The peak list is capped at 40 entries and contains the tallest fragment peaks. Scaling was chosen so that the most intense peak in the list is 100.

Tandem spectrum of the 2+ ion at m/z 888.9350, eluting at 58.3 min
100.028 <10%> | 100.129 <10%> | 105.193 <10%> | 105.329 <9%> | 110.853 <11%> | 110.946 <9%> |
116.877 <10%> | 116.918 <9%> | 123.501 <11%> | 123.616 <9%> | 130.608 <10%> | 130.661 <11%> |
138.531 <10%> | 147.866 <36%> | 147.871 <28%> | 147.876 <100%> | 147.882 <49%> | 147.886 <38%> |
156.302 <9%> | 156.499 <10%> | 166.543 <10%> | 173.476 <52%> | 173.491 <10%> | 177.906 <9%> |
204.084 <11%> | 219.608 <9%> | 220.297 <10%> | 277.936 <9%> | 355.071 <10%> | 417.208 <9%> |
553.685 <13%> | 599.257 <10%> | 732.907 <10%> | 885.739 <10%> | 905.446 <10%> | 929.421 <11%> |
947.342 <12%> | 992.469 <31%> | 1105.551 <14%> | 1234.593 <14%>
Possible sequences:
- LSAAAEELSAQIDESSR (strong, 90%)
Elemental formula: C72H121N21O31
Calculated mass: 1775.8537 Da
Intensity explained: 10%
Bond coverage: 4 of 16
Protein's organism: Nitratidesulfovibrio vulgaris
Measured neutral mass: 1775.855 Da
Fragment matches:
100.028 <10%> "?" | 100.129 <10%> "?" | 105.193 <10%> "?" | 105.329 <9%> "?" | 110.853 <11%> "?" | 110.946 <9%> "?" |
116.877 <10%> "?" | 116.918 <9%> "?" | 123.501 <11%> "?" | 123.616 <9%> "?" | 130.608 <10%> "?" | 130.661 <11%> "?" |
138.531 <10%> "?" | 147.866 <36%> "?" | 147.871 <28%> "?" | 147.876 <100%> "?" | 147.882 <49%> "?" | 147.886 <38%> "?" |
156.302 <9%> "?" | 156.499 <10%> "?" | 166.543 <10%> "?" | 173.476 <52%> "?" | 173.491 <10%> "?" | 177.906 <9%> "?" |
204.084 <11%> "?" | 219.608 <9%> "?" | 220.297 <10%> "?" | 277.936 <9%> "?" | 355.071 <10%> "?" | 417.208 <9%> "?" |
553.685 <13%> "?" | 599.257 <10%> "?" | 732.907 <10%> "?" | 885.739 <10%> "?" | 905.446 <10%> "y8" | 929.421 <11%> "?" |
947.342 <12%> "?" | 992.469 <31%> "y9" | 1105.551 <14%> "y10" | 1234.593 <14%> "y11"

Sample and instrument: The material is from Nitratidesulfovibrio vulgaris str. Hildenborough. Cell pellets freeze-thaw lysed, deoxycholate, DTT/IAA, in-solution trypsin digestion, BSA spike, C18 ziptip desalting; nanoLC C18 120-min gradient, Orbitrap Fusion positive mode, CID MS2 in ion trap, label-free. Sample conditions: strain: Hildenborough DSM 644; material: whole cell pellet; treatment: no sulfamethoxazole; dose: 0 µM; medium: hydrogen, acetate, sulfate; time: day 31, late stationary phase; extract: tryptic digest of crude extract. Digestion: trypsin. Acquisition details: instrument Orbitrap Fusion, fragmentation HCD.